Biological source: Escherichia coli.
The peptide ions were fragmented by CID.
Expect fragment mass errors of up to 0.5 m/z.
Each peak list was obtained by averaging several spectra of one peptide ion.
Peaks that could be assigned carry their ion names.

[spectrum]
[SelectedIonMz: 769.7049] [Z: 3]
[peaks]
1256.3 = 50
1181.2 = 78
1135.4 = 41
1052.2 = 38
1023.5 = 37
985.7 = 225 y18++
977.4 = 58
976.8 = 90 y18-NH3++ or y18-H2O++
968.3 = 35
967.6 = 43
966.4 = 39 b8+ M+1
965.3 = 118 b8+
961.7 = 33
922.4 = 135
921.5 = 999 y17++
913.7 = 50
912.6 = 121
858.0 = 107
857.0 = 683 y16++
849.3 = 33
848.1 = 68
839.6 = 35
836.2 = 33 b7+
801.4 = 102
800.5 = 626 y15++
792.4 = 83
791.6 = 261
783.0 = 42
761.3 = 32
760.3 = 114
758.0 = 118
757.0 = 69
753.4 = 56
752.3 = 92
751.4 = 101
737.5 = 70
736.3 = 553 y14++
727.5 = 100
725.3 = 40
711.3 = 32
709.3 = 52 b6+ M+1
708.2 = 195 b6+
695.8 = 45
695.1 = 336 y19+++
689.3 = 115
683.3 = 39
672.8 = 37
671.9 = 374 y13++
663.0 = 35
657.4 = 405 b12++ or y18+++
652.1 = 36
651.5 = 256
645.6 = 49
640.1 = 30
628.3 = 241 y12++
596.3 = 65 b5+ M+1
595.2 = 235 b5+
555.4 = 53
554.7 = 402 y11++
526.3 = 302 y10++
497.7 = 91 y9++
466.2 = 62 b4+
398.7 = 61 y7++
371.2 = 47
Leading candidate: Q(-17.03)LLQELQESFGGPTGEHNSPR
Conf.: 99%
Also possible: none
Modified residues: cyclisation to pyroglutamate on Q1; Formula: C99H151N29O35; Theoretical neutral mass: 2306.0927 Da; Intensity explained: 67%; Bonds covered: 12 of 20; Residues whose order the peaks leave open: Q1-L2, P13-T14, G15-R21